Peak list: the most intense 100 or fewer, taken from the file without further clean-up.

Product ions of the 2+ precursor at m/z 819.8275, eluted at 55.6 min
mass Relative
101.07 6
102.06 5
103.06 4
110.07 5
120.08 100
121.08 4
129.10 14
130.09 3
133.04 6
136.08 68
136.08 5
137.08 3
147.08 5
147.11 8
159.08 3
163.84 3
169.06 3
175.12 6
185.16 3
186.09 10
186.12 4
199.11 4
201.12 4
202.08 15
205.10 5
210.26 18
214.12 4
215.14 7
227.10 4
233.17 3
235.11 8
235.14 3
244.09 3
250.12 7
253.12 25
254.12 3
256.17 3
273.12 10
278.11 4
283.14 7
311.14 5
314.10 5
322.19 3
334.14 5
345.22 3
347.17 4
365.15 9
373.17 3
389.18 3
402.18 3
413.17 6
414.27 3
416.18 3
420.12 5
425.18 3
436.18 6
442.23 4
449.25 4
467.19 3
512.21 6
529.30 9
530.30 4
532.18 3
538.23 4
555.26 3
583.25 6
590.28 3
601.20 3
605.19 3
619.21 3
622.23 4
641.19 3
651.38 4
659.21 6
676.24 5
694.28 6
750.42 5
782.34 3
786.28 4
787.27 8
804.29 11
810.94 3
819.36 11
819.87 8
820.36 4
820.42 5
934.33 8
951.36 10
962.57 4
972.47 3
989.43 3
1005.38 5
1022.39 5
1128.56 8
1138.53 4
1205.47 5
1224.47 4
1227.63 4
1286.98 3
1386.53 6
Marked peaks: 253.12 is y2 +FS | 416.18 is y3 +Y | 186.09 is b2 +AN | 273.12 is b3 +S | 605.19 is b6 +GC[Carbamidomethyl]D | 676.24 is b7 +A | 804.29 is b8 +Q | 951.36 is b9 +F | 1022.39 is b10 +A | 1386.53 is b13 +SNY | 235.11 is y2-H2O | 512.21 is y4-H2O | 169.06 is b2-NH3 | 659.21 is b7-NH3 | 786.28 is b8-H2O | 787.27 is b8-NH3 | 934.33 is b9-NH3 | 1005.38 is b10-NH3 | 1205.47 is b12-H2O | 159.08 is internal AS | 202.08 is internal NS | 250.12 is internal NY-CO | 278.11 is internal NY | 283.14 is internal YF-CO | 311.14 is internal YF | 347.17 is internal AQF | 365.15 is internal SNY | 420.12 is internal SGC[Carbamidomethyl]D | 425.18 is internal NYF | 436.18 is internal ASNY | 101.07 is immonium Q | 120.08 is immonium F | 133.04 is immonium C(cam) | 136.08 is immonium Y | 121.08 is immonium F isotope | 137.08 is immonium Y isotope | 254.12 is y2 isotope
Suggested sequence: ANSGC[Carbamidomethyl]DAQFASNYFS, 99%
Chemical formula: C69H95N19O26S; Mass error: -0.7 ppm; Explained intensity: 58%; Bonds covered: 9 of 14; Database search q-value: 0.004; Protein: Melanotransferrin-like (LOC116303713, A0A6P8IS45); Residues: 161-175; Stretches of unproven order: A1-N2, G4-D6, S11-N12, F14-S15

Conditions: Species of origin: Actinia fragacea. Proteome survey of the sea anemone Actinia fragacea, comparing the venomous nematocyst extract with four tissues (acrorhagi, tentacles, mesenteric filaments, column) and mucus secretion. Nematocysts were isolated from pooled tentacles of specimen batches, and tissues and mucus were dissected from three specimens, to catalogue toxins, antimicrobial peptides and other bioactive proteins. Conditions of this sample: extract: SDT buffer protein extract, trypsin digest. Digested with trypsin. Note that the data were acquired on Q Exactive HF with HCD fragmentation.